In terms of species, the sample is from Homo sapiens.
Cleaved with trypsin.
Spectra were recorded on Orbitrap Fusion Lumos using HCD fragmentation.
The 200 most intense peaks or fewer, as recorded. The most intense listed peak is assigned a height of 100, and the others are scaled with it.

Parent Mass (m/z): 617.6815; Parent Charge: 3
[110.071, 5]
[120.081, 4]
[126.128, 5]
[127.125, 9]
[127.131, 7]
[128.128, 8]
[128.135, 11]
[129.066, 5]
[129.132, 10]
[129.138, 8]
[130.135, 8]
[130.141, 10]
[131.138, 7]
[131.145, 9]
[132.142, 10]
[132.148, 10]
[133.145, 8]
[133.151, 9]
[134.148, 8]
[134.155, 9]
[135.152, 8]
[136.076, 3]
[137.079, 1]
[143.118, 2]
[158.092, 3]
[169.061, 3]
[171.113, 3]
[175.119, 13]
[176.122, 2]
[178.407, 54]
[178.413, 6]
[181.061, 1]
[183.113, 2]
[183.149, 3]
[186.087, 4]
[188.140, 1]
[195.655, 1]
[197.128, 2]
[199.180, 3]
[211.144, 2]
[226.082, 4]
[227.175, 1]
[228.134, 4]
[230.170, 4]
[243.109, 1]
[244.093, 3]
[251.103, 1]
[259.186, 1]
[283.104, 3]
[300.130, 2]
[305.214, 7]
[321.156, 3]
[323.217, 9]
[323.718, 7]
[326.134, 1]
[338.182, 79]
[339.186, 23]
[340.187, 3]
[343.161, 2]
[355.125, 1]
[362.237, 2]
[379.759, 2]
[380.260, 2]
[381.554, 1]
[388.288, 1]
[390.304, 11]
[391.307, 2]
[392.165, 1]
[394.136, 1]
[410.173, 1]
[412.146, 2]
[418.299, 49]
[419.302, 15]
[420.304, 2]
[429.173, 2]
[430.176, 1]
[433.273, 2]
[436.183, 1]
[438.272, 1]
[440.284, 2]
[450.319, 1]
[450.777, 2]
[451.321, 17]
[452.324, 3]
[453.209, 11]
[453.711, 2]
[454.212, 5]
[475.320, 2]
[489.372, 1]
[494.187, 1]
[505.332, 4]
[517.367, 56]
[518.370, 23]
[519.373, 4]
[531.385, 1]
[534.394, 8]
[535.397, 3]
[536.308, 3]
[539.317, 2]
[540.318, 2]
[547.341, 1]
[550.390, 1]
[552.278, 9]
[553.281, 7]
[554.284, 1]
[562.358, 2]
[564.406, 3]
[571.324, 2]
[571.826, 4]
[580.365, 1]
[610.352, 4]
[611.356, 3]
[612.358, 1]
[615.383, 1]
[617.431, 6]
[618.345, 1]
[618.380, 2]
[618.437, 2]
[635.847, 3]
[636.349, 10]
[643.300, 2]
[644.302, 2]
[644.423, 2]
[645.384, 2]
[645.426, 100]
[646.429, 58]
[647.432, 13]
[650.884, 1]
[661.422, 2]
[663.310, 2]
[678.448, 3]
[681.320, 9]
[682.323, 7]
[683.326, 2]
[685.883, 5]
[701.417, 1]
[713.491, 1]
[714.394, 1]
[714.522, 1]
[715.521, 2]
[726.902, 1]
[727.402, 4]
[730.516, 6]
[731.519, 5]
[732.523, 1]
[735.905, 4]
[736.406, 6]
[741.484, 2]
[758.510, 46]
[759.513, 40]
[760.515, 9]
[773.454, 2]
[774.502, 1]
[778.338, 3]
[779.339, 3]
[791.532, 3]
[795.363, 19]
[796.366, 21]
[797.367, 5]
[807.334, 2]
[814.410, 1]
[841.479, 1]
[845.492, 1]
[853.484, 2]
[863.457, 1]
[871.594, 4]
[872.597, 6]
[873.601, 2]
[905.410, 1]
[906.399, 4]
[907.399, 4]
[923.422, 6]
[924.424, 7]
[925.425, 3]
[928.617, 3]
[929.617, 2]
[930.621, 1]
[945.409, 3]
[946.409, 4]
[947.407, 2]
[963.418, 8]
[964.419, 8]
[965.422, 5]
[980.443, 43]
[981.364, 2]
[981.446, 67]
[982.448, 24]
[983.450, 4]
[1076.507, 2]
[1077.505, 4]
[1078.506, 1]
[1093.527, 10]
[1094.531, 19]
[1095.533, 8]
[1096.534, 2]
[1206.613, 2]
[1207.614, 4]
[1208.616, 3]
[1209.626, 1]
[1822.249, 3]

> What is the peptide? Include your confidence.
(+304.21)-IVQLLGQNEVDYR (confident)

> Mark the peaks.
175.119 → y1
338.182 → y2
453.209 → y3
552.278 → y4
681.320 → y5
795.363 → y6
923.422 → y7
980.443 → y8
1093.527 → y9
1206.613 → y10
418.299 → b1
517.367 → b2
645.426 → b3
758.510 → b4
871.594 → b5
928.617 → b6
158.092 → y1-NH3
321.156 → y2-NH3
436.183 → y3-NH3
663.310 → y5-H2O
778.338 → y6-NH3
905.410 → y7-H2O
906.399 → y7-NH3
963.418 → y8-NH3
1076.507 → y9-NH3
741.484 → b4-NH3
390.304 → a1
489.372 → a2
730.516 → a4
143.118 → internal LG-CO
171.113 → internal LG
186.087 → internal GQ
199.180 → internal LL-CO
226.082 → internal NE-H2O
227.175 → internal LL
228.134 → internal VQ
243.109 → internal QN
244.093 → internal NE
300.130 → internal GQN
343.161 → internal NEV
429.173 → internal GQNE
136.076 → immonium Y
305.214 → tag ion
126.128 → reporter ion
127.125 → reporter ion
127.131 → reporter ion
128.128 → reporter ion
128.135 → reporter ion
129.132 → reporter ion
129.138 → reporter ion
130.135 → reporter ion
130.141 → reporter ion
131.138 → reporter ion
131.145 → reporter ion
132.142 → reporter ion
132.148 → reporter ion
133.145 → reporter ion
133.151 → reporter ion
134.148 → reporter ion
134.155 → reporter ion
135.152 → reporter ion
176.122 → y1 isotope
339.186 → y2 isotope
340.187 → y2 2nd isotope
391.307 → a1 isotope
419.302 → b1 isotope
420.304 → b1 2nd isotope
430.176 → internal GQNE isotope
454.212 → y3 isotope
518.370 → b2 isotope
519.373 → b2 2nd isotope
646.429 → b3 isotope
647.432 → b3 2nd isotope
682.323 → y5 isotope
683.326 → y5 2nd isotope
731.519 → a4 isotope
732.523 → a4 2nd isotope
759.513 → b4 isotope
760.515 → b4 2nd isotope
779.339 → y6-NH3 isotope
907.399 → y7-NH3 isotope
924.424 → y7 isotope
925.425 → y7 2nd isotope
929.617 → b6 isotope
930.621 → b6 2nd isotope
964.419 → y8-NH3 isotope
965.422 → y8-NH3 2nd isotope

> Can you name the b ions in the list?
b1, b2, b3, b4, b5 and b6.

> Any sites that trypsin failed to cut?
Missed sites: 0.

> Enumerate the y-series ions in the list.
y1, y2, y3, y4, y5, y6, y7, y8, y9 and y10.